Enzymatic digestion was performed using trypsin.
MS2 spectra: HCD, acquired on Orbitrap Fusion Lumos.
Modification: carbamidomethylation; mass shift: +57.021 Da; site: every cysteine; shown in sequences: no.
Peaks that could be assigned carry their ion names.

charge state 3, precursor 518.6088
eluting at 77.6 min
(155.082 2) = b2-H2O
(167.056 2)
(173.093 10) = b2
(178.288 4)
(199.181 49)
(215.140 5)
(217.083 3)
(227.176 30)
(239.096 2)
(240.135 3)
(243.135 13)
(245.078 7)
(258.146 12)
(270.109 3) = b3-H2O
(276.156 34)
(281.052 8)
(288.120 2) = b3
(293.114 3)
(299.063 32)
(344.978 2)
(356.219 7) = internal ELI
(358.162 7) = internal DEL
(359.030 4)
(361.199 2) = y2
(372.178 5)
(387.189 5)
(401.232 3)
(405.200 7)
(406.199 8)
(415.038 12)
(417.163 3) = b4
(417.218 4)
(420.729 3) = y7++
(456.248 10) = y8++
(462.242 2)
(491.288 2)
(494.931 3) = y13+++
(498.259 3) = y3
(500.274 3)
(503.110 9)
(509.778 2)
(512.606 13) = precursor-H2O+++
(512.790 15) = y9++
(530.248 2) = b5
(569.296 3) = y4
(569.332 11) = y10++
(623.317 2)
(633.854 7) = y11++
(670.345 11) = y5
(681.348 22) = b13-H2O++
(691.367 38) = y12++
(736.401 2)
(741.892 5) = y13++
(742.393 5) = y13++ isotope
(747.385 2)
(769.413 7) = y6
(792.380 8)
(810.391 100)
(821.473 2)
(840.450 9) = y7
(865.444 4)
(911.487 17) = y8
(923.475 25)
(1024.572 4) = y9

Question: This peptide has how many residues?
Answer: It contains 14 residues.

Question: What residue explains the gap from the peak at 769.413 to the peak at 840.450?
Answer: They sit 71.037 apart, and that matches alanine (A) (residue mass 71.037).

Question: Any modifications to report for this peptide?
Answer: Modifications to report: none.

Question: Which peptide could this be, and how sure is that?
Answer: ATDELIAAVTAHWR
Probability: 99%